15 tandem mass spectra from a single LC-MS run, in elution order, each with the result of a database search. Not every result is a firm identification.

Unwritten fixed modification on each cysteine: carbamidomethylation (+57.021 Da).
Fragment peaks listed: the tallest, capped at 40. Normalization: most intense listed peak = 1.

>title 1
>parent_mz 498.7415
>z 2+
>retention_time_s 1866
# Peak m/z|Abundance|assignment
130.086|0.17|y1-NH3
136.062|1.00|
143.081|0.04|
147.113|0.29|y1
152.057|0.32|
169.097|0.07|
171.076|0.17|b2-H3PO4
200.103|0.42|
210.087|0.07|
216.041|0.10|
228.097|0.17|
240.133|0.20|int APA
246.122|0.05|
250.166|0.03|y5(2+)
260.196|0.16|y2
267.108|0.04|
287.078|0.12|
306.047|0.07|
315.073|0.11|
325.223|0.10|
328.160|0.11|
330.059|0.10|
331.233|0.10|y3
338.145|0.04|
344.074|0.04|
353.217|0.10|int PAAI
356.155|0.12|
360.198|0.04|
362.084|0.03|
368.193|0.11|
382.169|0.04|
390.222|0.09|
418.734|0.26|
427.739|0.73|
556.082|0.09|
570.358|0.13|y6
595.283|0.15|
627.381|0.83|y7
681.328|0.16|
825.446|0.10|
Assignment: TS(ph)TGAPAAIK (0.50); T(ph)STGAPAAIK (0.45)
The peaks do not settle the modification site.

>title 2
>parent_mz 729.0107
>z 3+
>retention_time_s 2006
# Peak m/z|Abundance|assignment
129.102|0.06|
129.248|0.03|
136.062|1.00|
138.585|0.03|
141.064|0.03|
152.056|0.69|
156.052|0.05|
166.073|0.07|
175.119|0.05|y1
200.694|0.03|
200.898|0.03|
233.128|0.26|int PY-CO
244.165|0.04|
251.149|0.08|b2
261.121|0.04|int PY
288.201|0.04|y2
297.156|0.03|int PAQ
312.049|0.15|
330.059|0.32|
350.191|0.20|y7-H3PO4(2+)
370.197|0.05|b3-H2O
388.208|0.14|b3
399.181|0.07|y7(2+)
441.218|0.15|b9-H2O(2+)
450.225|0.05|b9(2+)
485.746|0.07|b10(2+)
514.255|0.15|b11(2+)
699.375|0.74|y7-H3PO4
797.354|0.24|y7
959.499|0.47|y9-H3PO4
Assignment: LHHPAQGSAAGTPYPS(ph)SASLR (0.30); LHHPAQGSAAGTPYPSSAS(ph)LR (0.30); LHHPAQGSAAGTPYPSS(ph)ASLR (0.25)
The peaks do not settle the modification site.

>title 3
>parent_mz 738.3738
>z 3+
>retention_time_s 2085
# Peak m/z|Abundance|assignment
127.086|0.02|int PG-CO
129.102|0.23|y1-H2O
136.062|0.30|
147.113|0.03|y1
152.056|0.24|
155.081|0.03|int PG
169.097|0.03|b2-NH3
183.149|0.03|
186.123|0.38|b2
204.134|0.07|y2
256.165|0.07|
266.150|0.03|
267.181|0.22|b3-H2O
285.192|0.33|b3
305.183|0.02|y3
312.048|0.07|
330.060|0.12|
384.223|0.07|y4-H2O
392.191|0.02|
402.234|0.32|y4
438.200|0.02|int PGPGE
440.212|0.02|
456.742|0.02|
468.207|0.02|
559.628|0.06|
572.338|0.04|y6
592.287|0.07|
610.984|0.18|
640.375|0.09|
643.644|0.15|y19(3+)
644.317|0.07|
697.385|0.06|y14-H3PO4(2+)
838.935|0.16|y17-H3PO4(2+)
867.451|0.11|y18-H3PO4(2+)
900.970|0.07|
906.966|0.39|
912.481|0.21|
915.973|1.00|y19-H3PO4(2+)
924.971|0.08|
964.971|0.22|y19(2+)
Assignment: GKVPGPGEGQQRPSS(ph)VGLPTGK (0.55); GKVPGPGEGQQRPS(ph)SVGLPTGK (0.35)
The peaks do not settle the modification site.

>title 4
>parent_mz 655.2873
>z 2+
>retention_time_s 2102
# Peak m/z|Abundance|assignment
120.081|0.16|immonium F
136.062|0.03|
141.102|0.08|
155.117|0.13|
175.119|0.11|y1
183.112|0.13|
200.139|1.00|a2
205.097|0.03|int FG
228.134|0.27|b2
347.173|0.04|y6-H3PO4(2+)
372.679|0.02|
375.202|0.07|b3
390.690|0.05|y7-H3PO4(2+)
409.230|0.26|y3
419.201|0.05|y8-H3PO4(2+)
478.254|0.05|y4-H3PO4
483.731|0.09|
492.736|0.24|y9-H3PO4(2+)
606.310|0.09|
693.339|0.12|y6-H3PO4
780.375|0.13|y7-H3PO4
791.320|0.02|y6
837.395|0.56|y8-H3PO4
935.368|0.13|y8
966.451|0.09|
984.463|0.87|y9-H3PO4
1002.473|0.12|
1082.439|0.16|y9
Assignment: NIFGSSQS(ph)PHR (0.98)

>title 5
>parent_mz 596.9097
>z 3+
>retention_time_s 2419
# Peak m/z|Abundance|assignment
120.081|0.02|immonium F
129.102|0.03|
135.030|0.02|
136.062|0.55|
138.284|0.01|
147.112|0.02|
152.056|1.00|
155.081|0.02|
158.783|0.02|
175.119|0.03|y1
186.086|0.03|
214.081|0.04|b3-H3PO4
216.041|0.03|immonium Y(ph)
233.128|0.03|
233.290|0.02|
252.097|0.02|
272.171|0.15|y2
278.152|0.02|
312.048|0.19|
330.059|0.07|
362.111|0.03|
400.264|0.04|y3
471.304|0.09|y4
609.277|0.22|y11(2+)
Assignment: SS(ph)GPYGGGGQY(ph)FAKPR (0.40); S(ph)SGPYGGGGQY(ph)FAKPR (0.35); SSGPY(ph)GGGGQY(ph)FAKPR (0.10)
The peaks do not settle the modification site.

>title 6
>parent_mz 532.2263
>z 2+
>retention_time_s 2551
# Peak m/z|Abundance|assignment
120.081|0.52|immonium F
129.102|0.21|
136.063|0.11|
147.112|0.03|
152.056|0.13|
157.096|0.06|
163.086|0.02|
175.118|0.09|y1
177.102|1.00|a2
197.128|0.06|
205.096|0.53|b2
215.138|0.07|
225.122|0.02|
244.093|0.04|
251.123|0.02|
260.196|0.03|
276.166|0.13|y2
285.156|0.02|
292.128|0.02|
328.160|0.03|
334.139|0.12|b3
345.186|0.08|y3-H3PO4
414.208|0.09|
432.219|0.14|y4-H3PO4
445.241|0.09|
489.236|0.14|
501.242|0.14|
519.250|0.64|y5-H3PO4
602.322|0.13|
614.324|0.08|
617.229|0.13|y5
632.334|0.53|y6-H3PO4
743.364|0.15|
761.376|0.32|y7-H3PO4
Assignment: GFELSSS(ph)TR (0.80); GFELSS(ph)STR (0.10)
The peaks do not settle the modification site.

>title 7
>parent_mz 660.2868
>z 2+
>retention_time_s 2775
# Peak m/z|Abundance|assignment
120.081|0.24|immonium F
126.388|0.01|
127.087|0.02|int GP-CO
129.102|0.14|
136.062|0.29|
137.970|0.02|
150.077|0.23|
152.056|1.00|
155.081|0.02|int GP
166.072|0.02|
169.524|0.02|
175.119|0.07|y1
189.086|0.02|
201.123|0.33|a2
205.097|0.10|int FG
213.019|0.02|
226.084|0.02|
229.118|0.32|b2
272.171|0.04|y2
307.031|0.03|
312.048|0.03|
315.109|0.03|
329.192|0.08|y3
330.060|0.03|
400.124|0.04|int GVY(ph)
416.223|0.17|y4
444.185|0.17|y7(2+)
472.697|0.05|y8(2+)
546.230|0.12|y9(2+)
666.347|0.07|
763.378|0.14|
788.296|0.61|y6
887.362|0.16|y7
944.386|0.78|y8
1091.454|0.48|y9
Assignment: VEFGVY(ph)ESGPR (0.99)

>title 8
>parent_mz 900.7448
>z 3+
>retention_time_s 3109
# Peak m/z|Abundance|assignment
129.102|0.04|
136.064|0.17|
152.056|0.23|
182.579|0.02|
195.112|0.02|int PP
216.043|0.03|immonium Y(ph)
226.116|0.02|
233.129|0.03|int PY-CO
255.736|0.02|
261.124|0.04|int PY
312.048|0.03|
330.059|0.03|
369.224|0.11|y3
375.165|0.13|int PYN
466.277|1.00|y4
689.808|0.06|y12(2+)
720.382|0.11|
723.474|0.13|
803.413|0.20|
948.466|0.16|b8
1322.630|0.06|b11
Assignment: VKEEGYELPYNPATDDY(ph)AVPPPR (0.45); VKEEGYELPYNPAT(ph)DDYAVPPPR (0.15)
The peaks do not settle the modification site.

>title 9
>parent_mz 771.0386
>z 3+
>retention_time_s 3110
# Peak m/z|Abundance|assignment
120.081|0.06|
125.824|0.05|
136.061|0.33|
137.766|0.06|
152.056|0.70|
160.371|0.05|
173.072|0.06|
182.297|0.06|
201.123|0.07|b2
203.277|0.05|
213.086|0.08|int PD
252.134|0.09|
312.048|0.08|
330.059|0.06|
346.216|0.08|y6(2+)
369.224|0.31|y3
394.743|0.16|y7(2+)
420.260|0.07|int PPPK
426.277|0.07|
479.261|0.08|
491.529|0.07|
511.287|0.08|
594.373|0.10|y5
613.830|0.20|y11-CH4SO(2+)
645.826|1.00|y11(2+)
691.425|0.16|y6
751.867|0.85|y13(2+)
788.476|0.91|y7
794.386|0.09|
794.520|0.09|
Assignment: LSSLNLT(ph)PDPEM(ox)EPPPKPPR (0.60); LSS(ph)LNLTPDPEM(ox)EPPPKPPR (0.25)
The peaks do not settle the modification site.

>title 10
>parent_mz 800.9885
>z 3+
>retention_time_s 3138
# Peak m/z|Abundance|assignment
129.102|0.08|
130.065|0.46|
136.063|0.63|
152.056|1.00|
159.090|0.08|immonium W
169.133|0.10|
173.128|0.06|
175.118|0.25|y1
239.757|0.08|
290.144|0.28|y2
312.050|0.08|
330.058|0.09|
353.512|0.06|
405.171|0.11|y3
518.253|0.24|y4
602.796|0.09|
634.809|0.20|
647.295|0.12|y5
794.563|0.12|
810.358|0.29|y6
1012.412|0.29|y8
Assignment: KNTFTAWS(ph)DEESDYEIDDR (0.45); KNTFT(ph)AWSDEESDYEIDDR (0.25); KNT(ph)FTAWSDEESDYEIDDR (0.20)
The peaks do not settle the modification site.

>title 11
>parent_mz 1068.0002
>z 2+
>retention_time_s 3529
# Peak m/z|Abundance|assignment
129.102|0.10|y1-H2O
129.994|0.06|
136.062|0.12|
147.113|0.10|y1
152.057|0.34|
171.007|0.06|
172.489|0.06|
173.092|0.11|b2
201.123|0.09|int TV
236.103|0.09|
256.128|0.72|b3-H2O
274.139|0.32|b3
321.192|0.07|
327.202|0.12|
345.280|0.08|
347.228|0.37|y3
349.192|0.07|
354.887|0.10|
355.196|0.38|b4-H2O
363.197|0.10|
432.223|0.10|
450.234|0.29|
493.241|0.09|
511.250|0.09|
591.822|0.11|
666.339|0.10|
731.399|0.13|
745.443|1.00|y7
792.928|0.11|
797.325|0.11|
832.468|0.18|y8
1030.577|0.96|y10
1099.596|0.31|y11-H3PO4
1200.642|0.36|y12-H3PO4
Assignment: TATVSS(ph)PLTS(ph)PTSPSTLSLK (0.75); TATVS(ph)SPLTS(ph)PTSPSTLSLK (0.15)
The peaks do not settle the modification site.

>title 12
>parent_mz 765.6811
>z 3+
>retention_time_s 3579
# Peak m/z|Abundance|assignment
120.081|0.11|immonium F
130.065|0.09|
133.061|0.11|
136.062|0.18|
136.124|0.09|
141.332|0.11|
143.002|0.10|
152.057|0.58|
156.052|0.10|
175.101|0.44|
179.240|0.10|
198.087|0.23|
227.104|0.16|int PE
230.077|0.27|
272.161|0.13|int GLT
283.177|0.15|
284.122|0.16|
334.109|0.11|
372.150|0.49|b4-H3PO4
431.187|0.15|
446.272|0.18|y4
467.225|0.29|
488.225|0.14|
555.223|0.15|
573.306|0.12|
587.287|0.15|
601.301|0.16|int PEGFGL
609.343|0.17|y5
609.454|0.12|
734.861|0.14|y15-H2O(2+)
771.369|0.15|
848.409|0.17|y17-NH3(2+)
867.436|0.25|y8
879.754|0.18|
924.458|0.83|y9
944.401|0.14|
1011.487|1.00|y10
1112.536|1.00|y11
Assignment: S(ph)SSQIPEGFGLTSGGSNYSLAR (0.40); SSS(ph)QIPEGFGLTSGGSNYSLAR (0.30); SS(ph)SQIPEGFGLTSGGSNYSLAR (0.20)
The peaks do not settle the modification site.

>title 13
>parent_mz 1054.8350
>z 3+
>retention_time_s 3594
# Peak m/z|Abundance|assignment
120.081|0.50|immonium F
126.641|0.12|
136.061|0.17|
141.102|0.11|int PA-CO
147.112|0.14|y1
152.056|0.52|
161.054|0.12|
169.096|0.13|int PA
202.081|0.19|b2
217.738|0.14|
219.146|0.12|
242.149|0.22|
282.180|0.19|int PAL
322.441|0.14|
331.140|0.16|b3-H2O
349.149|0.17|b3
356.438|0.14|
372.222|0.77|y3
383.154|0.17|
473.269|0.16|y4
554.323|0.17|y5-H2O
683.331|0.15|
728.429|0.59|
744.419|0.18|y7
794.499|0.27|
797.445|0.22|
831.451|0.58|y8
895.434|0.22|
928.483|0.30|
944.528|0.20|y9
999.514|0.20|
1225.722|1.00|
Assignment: NSFSFSDEKLNS(ph)PTDSTPALLSATVTPQK (0.55); NSFSFSDEKLNSPTDST(ph)PALLSATVTPQK (0.10); NSFSFS(ph)DEKLNSPTDSTPALLSATVTPQK (0.10); NSFSFSDEKLNSPTDS(ph)TPALLSATVTPQK (0.05)
The peaks do not settle the modification site.

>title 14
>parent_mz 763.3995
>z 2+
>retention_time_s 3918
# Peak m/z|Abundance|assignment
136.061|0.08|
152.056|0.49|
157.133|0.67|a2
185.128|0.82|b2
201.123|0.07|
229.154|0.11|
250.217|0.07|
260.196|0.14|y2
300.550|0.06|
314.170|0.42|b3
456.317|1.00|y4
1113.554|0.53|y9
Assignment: ALEVAEY(ph)LTPVLK (0.60); ALEVAEYLT(ph)PVLK (0.25)
The peaks do not settle the modification site.

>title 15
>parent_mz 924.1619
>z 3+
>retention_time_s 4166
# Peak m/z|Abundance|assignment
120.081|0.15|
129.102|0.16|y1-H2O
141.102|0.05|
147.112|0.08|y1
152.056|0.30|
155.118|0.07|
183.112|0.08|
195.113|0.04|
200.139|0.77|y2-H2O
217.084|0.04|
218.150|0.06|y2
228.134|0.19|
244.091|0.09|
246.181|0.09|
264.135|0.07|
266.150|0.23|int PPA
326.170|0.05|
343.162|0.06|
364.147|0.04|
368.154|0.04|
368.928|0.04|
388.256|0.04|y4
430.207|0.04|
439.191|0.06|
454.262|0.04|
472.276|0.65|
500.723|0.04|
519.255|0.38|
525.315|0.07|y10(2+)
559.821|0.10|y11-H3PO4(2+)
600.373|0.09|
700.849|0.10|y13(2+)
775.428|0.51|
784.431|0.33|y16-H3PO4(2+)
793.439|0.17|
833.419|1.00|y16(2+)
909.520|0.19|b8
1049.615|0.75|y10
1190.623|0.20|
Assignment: LLQQQQAVPVPPAPSS(ph)PPPLWAGLAK (0.85)

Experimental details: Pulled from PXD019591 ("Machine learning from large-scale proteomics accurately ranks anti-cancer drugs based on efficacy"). This sample is of Homo sapiens origin. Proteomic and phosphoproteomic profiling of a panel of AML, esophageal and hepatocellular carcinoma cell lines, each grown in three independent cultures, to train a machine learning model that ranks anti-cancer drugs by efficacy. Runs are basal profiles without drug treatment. The protease used was trypsin. MS/MS acquired on Q Exactive Plus.